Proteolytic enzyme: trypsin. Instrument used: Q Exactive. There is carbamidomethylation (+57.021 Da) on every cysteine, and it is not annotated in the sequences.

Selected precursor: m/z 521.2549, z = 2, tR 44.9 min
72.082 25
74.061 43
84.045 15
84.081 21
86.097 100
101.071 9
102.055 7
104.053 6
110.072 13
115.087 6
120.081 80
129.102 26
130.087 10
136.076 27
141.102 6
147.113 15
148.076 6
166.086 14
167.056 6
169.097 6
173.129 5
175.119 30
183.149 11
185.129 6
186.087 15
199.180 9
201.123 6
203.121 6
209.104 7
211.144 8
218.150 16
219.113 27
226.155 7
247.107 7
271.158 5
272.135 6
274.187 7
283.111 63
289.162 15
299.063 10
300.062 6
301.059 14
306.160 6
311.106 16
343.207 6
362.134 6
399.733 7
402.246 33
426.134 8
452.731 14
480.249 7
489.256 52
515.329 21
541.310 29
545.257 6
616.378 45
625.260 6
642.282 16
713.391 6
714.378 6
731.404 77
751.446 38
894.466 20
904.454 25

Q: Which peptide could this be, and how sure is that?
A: M(+15.99)YDTLLNR
Confidence: confident, 99%
Not ruled out: n/a

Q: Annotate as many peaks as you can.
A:
* 175.119 = y1 +R
* 289.162 = y2 +N
* 402.246 = y3 +L
* 515.329 = y4 +L
* 616.378 = y5 +T
* 731.404 = y6 +D
* 894.466 = y7 +Y
* 311.106 = b2 +M(+15.99)Y
* 426.134 = b3 +D
* 272.135 = y2-NH3
* 713.391 = y6-H2O
* 714.378 = y6-NH3
* 247.107 = b2-CH4SO
* 362.134 = b3-CH4SO
* 283.111 = a2
* 489.256 = precursor-CH4SO²⁺
* 74.061 = imm. T
* 86.097 = imm. L/I
* 104.053 = imm. M
* 136.076 = imm. Y

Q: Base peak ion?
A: The ion observed at m/z 86.097 is imm. L/I. It represents the immonium ion of leucine or isoleucine.

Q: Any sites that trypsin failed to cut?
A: No.

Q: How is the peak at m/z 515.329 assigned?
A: m/z: 515.329 | Ion: y4 | Description: the last 4 residues (LLNR), charge 1+